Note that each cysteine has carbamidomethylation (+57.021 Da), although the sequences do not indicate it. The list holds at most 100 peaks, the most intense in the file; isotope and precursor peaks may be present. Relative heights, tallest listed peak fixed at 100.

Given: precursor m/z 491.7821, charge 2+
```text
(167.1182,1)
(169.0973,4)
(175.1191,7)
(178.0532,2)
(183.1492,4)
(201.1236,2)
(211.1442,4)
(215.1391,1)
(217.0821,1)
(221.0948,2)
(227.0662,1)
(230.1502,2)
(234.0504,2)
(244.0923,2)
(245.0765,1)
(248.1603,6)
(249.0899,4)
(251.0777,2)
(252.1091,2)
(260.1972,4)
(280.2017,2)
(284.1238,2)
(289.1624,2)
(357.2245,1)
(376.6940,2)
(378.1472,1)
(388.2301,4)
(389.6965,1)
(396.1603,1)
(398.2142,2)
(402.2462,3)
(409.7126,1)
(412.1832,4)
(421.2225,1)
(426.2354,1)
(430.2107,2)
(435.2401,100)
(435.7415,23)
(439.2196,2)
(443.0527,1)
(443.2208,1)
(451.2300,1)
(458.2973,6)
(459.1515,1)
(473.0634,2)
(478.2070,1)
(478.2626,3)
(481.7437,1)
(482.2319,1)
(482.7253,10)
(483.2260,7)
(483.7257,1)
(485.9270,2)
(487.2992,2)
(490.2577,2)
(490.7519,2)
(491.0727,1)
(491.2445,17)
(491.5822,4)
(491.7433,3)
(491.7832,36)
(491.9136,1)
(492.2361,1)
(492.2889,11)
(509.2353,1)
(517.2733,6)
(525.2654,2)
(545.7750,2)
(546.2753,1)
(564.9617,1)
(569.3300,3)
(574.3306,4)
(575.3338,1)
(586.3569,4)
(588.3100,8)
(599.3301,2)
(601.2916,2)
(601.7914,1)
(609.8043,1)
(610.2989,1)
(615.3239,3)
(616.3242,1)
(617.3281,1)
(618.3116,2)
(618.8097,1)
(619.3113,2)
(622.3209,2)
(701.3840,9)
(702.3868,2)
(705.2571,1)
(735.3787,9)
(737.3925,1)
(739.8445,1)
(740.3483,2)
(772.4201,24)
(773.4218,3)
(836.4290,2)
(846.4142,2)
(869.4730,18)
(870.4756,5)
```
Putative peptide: IPADQPITK
ID confidence: near certain, 99%
Modifications: none
Share of listed intensity explained: 60%
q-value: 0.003
From protein: Serine-protein kinase ATM (ATM, Q13315)
Position in protein: 2647-2655
Order not fixed by the main ion series: T8-K9
Assignments: 248.1603 y_2+, 458.2973 y_4+, 586.3569 y_5+, 701.3840 y_6+, 772.4201 y_7+, 869.4730 y_8+, 435.2401 y_8++, 211.1442 b_2+, 525.2654 b_5+, 622.3209 b_6+, 230.1502 y_2-H2O+, 569.3300 y_5-NH3+, 426.2354 y_8-H2O++, 183.1492 a_2+, 491.7832 parent++, 169.0973 int(PA), 215.1391 int(IT), 244.0923 int(DQ), 284.1238 int(PAD), 412.1832 int(PADQ), 509.2353 int(PADQP), 435.7415 y_8++ isotope, 492.2889 parent++ isotope, 702.3868 y_6+ isotope, 773.4218 y_7+ isotope, 870.4756 y_8+ isotope

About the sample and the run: Sample from Homo sapiens. Recorded for this sample: material: purified recombinant MRN complex with ATM and DNA; strain: Expi293F (expression host); treatment: BS3 crosslinking with 80 bp dsDNA, ATP and ATM; extract: in-gel trypsin digest. Cleavage enzyme: trypsin. The mass spectrometer used for acquisition was Orbitrap Exploris 480. The software merged each recognised isotope cluster into one peak at charge 1.